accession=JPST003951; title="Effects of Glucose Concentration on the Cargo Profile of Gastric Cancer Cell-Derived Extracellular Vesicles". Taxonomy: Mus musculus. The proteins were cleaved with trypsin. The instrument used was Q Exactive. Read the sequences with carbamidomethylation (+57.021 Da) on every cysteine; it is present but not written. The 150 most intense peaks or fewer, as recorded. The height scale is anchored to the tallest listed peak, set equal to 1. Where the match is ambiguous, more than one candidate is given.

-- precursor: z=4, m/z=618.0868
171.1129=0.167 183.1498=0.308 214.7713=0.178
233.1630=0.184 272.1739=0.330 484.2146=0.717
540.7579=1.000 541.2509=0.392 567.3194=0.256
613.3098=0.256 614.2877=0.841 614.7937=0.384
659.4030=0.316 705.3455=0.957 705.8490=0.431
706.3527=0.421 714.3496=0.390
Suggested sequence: RDGADIHSDLFISIAQAILGGTAK, 60% / another sequence or form, 40%
Measured neutral mass: 2468.318 Da
Fragment matches:
171.1129 int(LG)
484.2146 b9^2
540.7579 b10^2
614.2877 b11^2
614.7937 b11^2 13C
659.4030 y7
705.3455 b13-H2O^2
705.8490 b13-H2O^2 13C
706.3527 b13-H2O^2 13C2
714.3496 b13^2